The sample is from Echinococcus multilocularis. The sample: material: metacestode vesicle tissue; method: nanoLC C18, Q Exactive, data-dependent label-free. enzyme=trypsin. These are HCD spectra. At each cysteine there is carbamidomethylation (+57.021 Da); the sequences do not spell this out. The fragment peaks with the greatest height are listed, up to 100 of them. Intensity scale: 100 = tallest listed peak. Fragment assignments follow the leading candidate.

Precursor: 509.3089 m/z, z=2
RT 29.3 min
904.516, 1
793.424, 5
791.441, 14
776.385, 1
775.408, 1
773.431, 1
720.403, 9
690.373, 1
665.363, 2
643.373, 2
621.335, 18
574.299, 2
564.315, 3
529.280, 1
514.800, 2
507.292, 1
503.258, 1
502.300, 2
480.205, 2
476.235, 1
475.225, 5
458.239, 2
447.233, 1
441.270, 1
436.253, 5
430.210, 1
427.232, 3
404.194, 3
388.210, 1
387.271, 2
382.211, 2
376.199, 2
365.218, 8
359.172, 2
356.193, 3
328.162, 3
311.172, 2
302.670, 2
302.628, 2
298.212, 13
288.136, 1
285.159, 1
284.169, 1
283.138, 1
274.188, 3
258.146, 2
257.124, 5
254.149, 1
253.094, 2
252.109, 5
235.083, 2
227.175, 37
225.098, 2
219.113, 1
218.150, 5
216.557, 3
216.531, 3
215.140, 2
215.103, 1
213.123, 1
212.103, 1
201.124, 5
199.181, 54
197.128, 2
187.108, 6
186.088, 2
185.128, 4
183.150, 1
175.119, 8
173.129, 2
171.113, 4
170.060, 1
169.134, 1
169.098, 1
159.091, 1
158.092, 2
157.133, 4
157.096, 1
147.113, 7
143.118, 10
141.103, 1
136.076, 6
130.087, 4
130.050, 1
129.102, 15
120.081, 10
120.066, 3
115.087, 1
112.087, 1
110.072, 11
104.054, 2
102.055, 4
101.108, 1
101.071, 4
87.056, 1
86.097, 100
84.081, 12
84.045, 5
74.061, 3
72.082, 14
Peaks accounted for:
* 72.082 = imm V
* 84.081 = imm K-NH3
* 86.097 = imm L/I
* 101.108 = imm K
* 120.081 = imm F
* 129.102 = y1-H2O
* 130.087 = y1-NH3
* 143.118 = int. AV-CO
* 147.113 = y1
* 157.096 = int. VG
* 157.133 = int. LA-CO
* 171.113 = int. AV
* 185.128 = int. LA
* 186.088 = int. GGA
* 199.181 = a2
* 201.124 = y2-NH3
* 218.150 = y2
* 219.113 = int. AF
* 227.175 = b2
* 254.149 = y5²⁺
* 257.124 = int. GGAA
* 298.212 = b3
* 311.172 = y7²⁺
* 365.218 = y3
* 436.253 = y4
* 507.292 = y5
* 564.315 = y6
* 621.335 = y7
* 720.403 = y8
* 791.441 = y9
Top candidate: LLAVGGAAFAK (confidence 0.99)
Modified residues: none
Elemental formula: C48H80N12O12
Calculated monoisotopic mass: 1016.6019 Da
Share of listed intensity explained: 69%
Observed mass: 1016.603 Da
Another precursor seems to contribute: LLQYDIVR (2+), giving y1 175.119, y2 274.188, y3 387.271, y4 502.300, y5 665.363, y6 793.424